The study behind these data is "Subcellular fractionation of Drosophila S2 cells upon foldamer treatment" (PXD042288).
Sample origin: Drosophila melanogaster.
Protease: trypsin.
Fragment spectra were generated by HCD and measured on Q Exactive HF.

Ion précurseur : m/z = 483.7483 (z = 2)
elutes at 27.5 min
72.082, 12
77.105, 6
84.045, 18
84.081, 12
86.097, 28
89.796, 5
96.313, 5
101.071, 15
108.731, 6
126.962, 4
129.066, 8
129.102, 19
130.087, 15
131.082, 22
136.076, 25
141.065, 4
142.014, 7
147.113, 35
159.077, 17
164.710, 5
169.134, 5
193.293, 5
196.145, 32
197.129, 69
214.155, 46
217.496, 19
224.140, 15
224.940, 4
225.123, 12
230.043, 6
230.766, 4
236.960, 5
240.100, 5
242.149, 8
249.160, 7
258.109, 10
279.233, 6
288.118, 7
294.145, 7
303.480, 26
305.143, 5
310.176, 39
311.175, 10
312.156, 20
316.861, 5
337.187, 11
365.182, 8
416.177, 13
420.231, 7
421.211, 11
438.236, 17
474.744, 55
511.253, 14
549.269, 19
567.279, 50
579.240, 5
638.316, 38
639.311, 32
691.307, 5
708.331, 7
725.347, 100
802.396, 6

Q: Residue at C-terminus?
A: It is lysine (K).

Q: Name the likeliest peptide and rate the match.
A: QLSAEQYK
Probability correct: 0.99
Other possibilities: none found

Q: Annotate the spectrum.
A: imm E-H2O 84.05 | imm K-NH3 84.08 | imm L/I 86.10 | a1 101.07 | y1-H2O 129.10 | y1-NH3 130.09 | internal SA-CO 131.08 | imm Y 136.08 | internal SA-H2O 141.07 | y1 147.11 | internal SA 159.08 | a2 214.16 | b2-H2O 224.14 | b2-NH3 225.12 | internal EQ-H2O 240.10 | b2 242.15 | internal EQ 258.11 | internal SAE 288.12 | y2 310.18 | b3-H2O 311.18 | b3-NH3 312.16 | internal SAEQ 416.18 | y3-NH3 421.21 | y3 438.24 | precursor-H2O++ 474.74 | b5-H2O 511.25 | y4-H2O 549.27 | y4 567.28 | y5 638.32 | b6-H2O 639.31 | y6 725.35